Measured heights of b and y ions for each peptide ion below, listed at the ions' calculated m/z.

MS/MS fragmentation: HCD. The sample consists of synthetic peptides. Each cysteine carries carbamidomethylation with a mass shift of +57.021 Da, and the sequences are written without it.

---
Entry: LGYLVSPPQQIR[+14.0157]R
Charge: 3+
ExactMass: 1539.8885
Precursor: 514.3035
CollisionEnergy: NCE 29
mzs: [547.825, 604.367, 714.410, 498.291, 685.899, 454.775, 334.176, 171.113, 447.260, 175.119, 406.248]
intensities: [999, 669, 619, 609, 260, 230, 210, 50, 40, 30, 20]
ion: ["y9++", "y10++", "y12++", "y8++", "y11++", "y7++", "b3", "b2", "b4", "y1", "y6++"]

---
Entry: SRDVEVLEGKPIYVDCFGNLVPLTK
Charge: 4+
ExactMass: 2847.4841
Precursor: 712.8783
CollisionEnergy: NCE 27
mzs: [458.297, 841.514, 850.946, 557.366, 743.899, 764.716, 686.347, 930.962, 793.433, 1090.028, 799.431, 662.367, 784.493, 670.450, 928.473, 248.160, 587.278, 988.583, 400.219, 1146.570, 1004.496, 1033.007, 1113.590, 147.113, 464.740, 985.495, 361.245, 494.795, 529.291, 574.810, 343.677, 727.021, 1148.613, 1263.640, 229.652, 392.750, 567.633, 605.825, 689.007, 868.458, 1025.537, 1196.104]
intensities: [999, 400, 400, 340, 300, 300, 250, 250, 220, 190, 180, 150, 150, 140, 140, 100, 100, 100, 60, 60, 50, 50, 50, 40, 40, 40, 30, 30, 30, 30, 20, 20, 20, 20, 10, 10, 10, 10, 10, 10, 10, 10]
ion: ["y4", "y8", "b15++", "y5", "b13++", "b20+++", "b6", "b16++", "b14++", "b19++", "b7", "b12++", "y7", "y6", "b8", "y2", "b5", "y9", "b7++", "b20++", "b17++", "b18++", "b10", "y1", "b8++", "b9", "y3", "y9++", "b14+++", "y10++", "b6++", "b19+++", "y10", "y11", "y4++", "y7++", "b15+++", "b11++", "b18+++", "y15++", "y18++", "b21++"]

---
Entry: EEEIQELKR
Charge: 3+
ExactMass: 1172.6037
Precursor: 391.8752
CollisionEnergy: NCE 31
mzs: [545.341, 673.399, 175.119, 416.298, 303.214, 393.745, 337.203, 208.653, 458.267, 259.092, 786.483, 273.174]
intensities: [999, 954, 597, 567, 432, 298, 268, 149, 104, 75, 75, 30]
ion: ["y4", "y5", "y1", "y3", "y2", "y6++", "y5++", "y3++", "y7++", "b2", "y6", "y4++"]

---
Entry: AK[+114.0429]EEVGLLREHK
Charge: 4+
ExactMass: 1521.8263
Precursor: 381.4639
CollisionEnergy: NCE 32
mzs: [426.756, 147.113, 852.505, 476.290, 682.399, 605.333, 569.315, 443.225, 314.182, 284.172, 572.267, 951.573, 795.484, 398.245, 540.812, 341.703, 228.138]
intensities: [999, 659, 529, 490, 350, 290, 260, 230, 220, 210, 170, 130, 120, 110, 110, 80, 60]
ion: ["y7++", "y1", "y7", "y8++", "y5", "y10++", "y4", "b3", "b2", "y2", "b4", "y8", "y6", "y6++", "y9++", "y5++", "y5+++"]

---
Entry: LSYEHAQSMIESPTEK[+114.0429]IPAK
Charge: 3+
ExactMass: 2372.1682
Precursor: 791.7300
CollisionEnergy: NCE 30
mzs: [499.287, 997.568, 315.203, 1047.456, 1084.600, 916.416, 1160.541, 900.515, 1213.642, 542.803, 1289.583, 829.384, 799.467, 147.113, 428.287, 670.425, 1376.615, 630.288, 701.325, 458.712, 524.232, 218.150, 201.123, 580.774, 415.196]
intensities: [999, 929, 859, 689, 490, 380, 310, 290, 280, 240, 240, 230, 210, 200, 200, 170, 160, 140, 140, 120, 120, 90, 70, 70, 40]
ion: ["y8++", "y8", "y3", "b9", "y9", "b8", "b10", "y7", "y10", "y9++", "b11", "b7", "y6", "y1", "y4", "y5", "b12", "b5", "b6", "b8++", "b9++", "y2", "b2", "b10++", "b7++"]

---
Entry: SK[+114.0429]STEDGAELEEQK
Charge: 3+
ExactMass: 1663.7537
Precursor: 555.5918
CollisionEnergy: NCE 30
mzs: [646.341, 775.383, 533.257, 819.348, 1019.428, 890.385, 846.420, 404.214, 330.177, 1018.469, 275.171, 147.113, 323.674, 903.442, 518.257, 417.209, 410.178, 762.326, 445.696, 423.714, 510.217, 388.195, 509.738, 631.281, 1132.512, 1147.511]
intensities: [999, 719, 689, 370, 250, 230, 220, 210, 200, 190, 170, 130, 110, 110, 90, 80, 70, 60, 50, 40, 30, 20, 20, 20, 20, 20]
ion: ["y5", "y6", "y4", "b7", "b9", "b8", "y7", "y3", "b2", "y9", "y2", "y1", "y5++", "y8", "b4", "b3", "b7++", "b6", "b8++", "y7++", "b9++", "y6++", "y9++", "b11++", "b10", "y10"]

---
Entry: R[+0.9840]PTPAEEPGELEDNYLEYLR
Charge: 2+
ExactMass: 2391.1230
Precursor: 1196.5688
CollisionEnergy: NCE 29
mzs: [1610.770, 1018.976, 805.888, 970.499, 1327.653, 1085.526, 1739.812, 451.266, 1069.500, 1214.569, 580.309, 1118.026, 175.119, 356.193, 1513.717, 856.456, 288.203, 693.393, 1109.513, 1868.855, 653.325, 782.368]
intensities: [999, 769, 290, 290, 220, 180, 170, 160, 140, 140, 120, 120, 110, 100, 80, 70, 60, 60, 50, 50, 20, 20]
ion: ["y13", "y17++", "y13++", "y7", "y10", "y8", "y14", "y3", "y18++", "y9", "y4", "y19++", "y1", "b3", "y12", "y6", "y2", "y5", "b19++", "y15", "b6", "b7"]

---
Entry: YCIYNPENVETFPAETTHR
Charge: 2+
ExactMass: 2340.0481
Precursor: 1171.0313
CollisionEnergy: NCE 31
mzs: [811.406, 324.101, 437.185, 1188.564, 1627.771, 958.474, 1059.522, 814.389, 514.273, 1401.676, 1287.633, 714.292, 600.249, 175.119, 1153.498, 871.411, 952.942, 413.226, 643.316, 312.178, 1009.484, 1741.814, 940.387, 1054.430, 1530.718]
intensities: [999, 699, 549, 519, 380, 320, 280, 200, 180, 170, 160, 150, 130, 110, 90, 80, 80, 60, 60, 50, 50, 50, 20, 20, 20]
ion: ["y7", "b2", "b3", "y10", "y14", "y8", "y9", "y14++", "y4", "y12", "y11", "b5", "b4", "y1", "b9", "y15++", "y16++", "y3", "y5", "y2", "y17++", "y15", "b7", "b8", "y13"]

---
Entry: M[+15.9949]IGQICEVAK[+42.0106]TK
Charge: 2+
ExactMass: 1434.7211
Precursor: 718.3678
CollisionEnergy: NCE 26
mzs: [877.445, 1175.609, 261.127, 990.529, 446.207, 489.303, 318.148, 418.266, 248.160, 717.414, 559.291, 1118.587, 588.372, 147.113]
intensities: [999, 979, 689, 559, 500, 480, 310, 300, 290, 250, 230, 200, 170, 110]
ion: ["y7", "y10", "b2", "y8", "b4", "y4", "b3", "y3", "y2", "y6", "b5", "y9", "y5", "y1"]

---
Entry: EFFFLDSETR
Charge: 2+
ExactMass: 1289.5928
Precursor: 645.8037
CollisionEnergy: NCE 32
mzs: [720.352, 607.268, 867.421, 1014.489, 277.118, 492.241, 276.167, 175.119, 424.187, 405.209, 571.255, 434.214]
intensities: [999, 849, 829, 599, 490, 420, 200, 170, 130, 50, 20, 10]
ion: ["y6", "y5", "y7", "y8", "b2", "y4", "y2", "y1", "b3", "y3", "b4", "y7++"]

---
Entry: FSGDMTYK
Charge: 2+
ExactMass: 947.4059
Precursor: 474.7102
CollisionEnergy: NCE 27
mzs: [801.345, 714.313, 235.108, 542.264, 310.176, 411.224, 657.291, 147.113, 401.176, 407.156]
intensities: [999, 789, 230, 120, 100, 80, 50, 40, 10, 10]
ion: ["y7", "y6", "b2", "y4", "y2", "y3", "y5", "y1", "y7++", "b4"]

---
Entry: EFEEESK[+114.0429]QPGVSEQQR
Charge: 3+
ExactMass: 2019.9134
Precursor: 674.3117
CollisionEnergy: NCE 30
mzs: [900.453, 647.311, 450.730, 803.401, 746.379, 277.118, 560.279, 431.236, 1028.512, 679.345, 406.161, 872.908, 175.119, 303.178, 535.203, 664.246, 808.387, 993.416, 1121.475, 324.159, 635.829, 743.866, 751.278]
intensities: [999, 569, 549, 220, 120, 100, 100, 90, 70, 50, 40, 40, 30, 30, 30, 30, 30, 30, 30, 20, 20, 20, 20]
ion: ["y8", "y5", "y8++", "y7", "y6", "b2", "y4", "y3", "y9", "y11++", "b3", "y14++", "y1", "y2", "b4", "b5", "y13++", "b7", "b8", "y5++", "y10++", "y12++", "b6"]

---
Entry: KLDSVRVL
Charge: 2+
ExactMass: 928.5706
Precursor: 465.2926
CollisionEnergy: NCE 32
mzs: [688.399, 801.483, 573.372, 242.186, 486.340, 350.211, 357.213, 387.271, 132.102]
intensities: [999, 739, 390, 50, 40, 30, 30, 30, 20]
ion: ["y6", "y7", "y5", "b2", "y4", "b6++", "b3", "y3", "y1"]